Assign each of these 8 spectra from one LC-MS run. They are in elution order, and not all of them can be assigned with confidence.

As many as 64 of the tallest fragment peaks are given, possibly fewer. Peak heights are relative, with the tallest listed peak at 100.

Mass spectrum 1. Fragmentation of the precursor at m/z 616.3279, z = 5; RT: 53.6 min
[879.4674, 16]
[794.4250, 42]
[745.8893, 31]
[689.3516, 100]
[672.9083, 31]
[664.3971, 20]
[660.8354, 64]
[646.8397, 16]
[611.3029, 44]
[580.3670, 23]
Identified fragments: 580.3670 y4++; 672.9083 y6++ +QG; 794.4250 y7++ +Y(ph); 879.4674 y9++ +GI; 611.3029 b9++; 660.8354 b10++ +V; 689.3516 b11++ +G; 745.8893 b12++ +I; 664.3971 y6-NH3++
Peptide candidates:
#1 (tmtpro)-RSDSASSEPVGIY(ph)QGFEK(tmtpro)K(tmtpro), 90%

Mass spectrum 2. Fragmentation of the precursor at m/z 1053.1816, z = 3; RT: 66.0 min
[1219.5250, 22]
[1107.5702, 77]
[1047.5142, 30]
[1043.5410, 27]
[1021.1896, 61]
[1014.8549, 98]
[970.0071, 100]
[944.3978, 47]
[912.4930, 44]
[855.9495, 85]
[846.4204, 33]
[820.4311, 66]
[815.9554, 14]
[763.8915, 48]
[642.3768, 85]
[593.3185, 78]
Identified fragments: 593.3185 y5; 944.3978 y8 +PSS(ph); 1219.5250 y10 +FQ; 642.3768 b7++; 763.8915 b8++ +Y(ph); 820.4311 b9++ +L; 855.9495 b10++ +A; 912.4930 b11++ +L; 970.0071 b12++ +D; 1043.5410 b13++ +F; 1107.5702 b14++ +Q; 846.4204 y8-H3PO4
Peptide candidates:
#1 (tmtpro)-K(tmtpro)STGSVDY(ph)LALDFQPSS(ph)PSPHR, 85%

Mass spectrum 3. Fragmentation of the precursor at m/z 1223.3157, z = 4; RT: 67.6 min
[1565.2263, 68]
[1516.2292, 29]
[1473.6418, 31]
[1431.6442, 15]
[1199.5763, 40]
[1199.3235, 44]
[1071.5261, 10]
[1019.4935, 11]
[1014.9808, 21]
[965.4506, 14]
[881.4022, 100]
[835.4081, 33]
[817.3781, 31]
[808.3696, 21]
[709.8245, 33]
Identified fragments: 1473.6418 y11; 1431.6442 y23++; 1565.2263 y26++ +PAV; 835.4081 b5; 1019.4935 b7 +PS; 709.8245 b10++ +HFD; 817.3781 b12++ +SQ; 881.4022 b13++ +Q; 965.4506 b15++ +PA; 1014.9808 b16++ +V; 1071.5261 b17++ +L; 808.3696 b12-H2O++
Peptide candidates:
#1 (tmtpro)-ADSQEPSHFDSQQPAVLEEEEVMIAHAHPQEVY(ph)NEYVPR, 30%
#2 (tmtpro)-ADSQEPSHFDSQQPAVLEEEEVMIAHAHPQEVYNEY(ph)VPR, 30%

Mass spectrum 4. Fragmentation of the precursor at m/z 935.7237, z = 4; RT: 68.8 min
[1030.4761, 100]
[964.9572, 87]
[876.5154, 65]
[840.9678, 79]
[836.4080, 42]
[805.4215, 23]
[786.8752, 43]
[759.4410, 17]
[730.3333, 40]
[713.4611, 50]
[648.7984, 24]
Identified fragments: 876.5154 y4; 840.9678 y12++; 648.7984 b9++; 730.3333 b10++ +Y; 786.8752 b11++ +I; 836.4080 b12++ +V; 964.9572 b14++ +QE; 1030.4761 b15++ +M; 759.4410 int YYK(tmtpro)
Peptide candidates:
#1 (tmtpro)-VSGDY(ph)GHPVYIVQEMPPQSPANIYYK(tmtpro)V, 90%

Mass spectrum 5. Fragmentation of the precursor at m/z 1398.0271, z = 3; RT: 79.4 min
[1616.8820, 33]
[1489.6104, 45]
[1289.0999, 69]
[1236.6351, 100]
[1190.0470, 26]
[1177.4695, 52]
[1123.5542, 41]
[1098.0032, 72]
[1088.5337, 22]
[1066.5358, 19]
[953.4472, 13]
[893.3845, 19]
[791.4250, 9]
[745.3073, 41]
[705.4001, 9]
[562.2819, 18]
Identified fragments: 1177.4695 y10; 1489.6104 y14; 745.3073 y14++; 893.3845 y18++; 953.4472 b7; 1066.5358 b8 +I; 1123.5542 b9 +G; 1236.6351 b10 +I; 1616.8820 b14
Peptide candidates:
#1 (tmtpro)-ENSGSSSIGIPIAVPTPSPPTIGPAAPGSAPGSQY(ph)GTMTR, 45%
#2 (tmtpro)-ENSGSSSIGIPIAVPTPSPPTIGPAAPGSAPGS(ph)QYGTMTR, 5%

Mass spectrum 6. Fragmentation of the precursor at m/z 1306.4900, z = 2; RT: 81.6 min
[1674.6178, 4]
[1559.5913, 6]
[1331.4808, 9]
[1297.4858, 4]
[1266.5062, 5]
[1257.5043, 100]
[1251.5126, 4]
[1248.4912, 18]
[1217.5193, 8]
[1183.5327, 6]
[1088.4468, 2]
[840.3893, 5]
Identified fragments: 1088.4468 y10; 1331.4808 y11 +Y(ph); 1559.5913 y13 +LD; 1674.6178 y14 +D; 840.3893 b5-H3PO4; 1183.5327 b8-H3PO4; 1257.5043 prec-H3PO4++; 1297.4858 prec-H2O++
Peptide candidates:
#1 (tmtpro)-S(ph)MGYDDLDY(ph)GMMSDYGTAR, 45%
#2 (tmtpro)-S(ph)MGYDDLDYGMMSDY(ph)GTAR, 15%

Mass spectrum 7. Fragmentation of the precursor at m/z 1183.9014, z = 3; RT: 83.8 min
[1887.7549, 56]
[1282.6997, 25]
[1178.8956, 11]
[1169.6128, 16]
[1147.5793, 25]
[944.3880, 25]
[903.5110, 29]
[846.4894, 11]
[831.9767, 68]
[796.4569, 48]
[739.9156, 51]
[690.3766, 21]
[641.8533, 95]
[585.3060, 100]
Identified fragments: 1887.7549 y15; 944.3880 y15++; 846.4894 b5; 903.5110 b6 +G; 1169.6128 b8 +HE; 585.3060 b8++; 1282.6997 b9 +L; 641.8533 b9++; 690.3766 b10++ +P; 739.9156 b11++ +V; 796.4569 b12++ +L; 831.9767 b13++ +A
Peptide candidates:
#1 (tmtpro)-ELDALGHELPVLAPQWEGY(ph)DELQTDGNR, 90%

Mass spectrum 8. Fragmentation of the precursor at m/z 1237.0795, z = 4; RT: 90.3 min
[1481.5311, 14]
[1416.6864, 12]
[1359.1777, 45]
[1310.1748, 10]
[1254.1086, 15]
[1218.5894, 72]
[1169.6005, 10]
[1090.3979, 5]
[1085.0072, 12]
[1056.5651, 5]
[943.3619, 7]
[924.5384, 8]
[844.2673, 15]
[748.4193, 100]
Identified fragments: 924.5384 y5; 1085.0072 y15++; 1218.5894 y18++ +PAV; 1254.1086 y19++ +A; 1359.1777 y21++ +PL; 1416.6864 y22++ +D; 748.4193 b4; 1056.5651 b7 +PPN
Peptide candidates:
#1 (tmtpro)-SDLQPPNYY(ph)EVM(ox)EFDPLAPAVTTEAIY(ph)EEIDAHQHK(tmtpro), 30%
#2 (tmtpro)-SDLQPPNY(ph)YEVM(ox)EFDPLAPAVTTEAIY(ph)EEIDAHQHK(tmtpro), 25%

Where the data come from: Origin (species): Homo sapiens. Phosphoproteomics study of how lung adenocarcinoma cells with ROS1 fusions adapt their signalling shortly after ALK/ROS1 kinase inhibition, focusing on Mig6 and EGFR feedback. Patient-derived ROS1 fusion cells (Cuto28) were treated with DMSO, afatinib, crizotinib or entrectinib, alone or combined with afatinib, in triplicate. The samples were TMT-multiplexed with a pooled boosting channel and profiled for tyrosine and global phosphorylation. Recorded for this sample: strain: Cuto28 (ROS1 fusion lung adenocarcinoma cell line); material: cells. Proteins were proteolysed with trypsin. These spectra were measured on Q Exactive.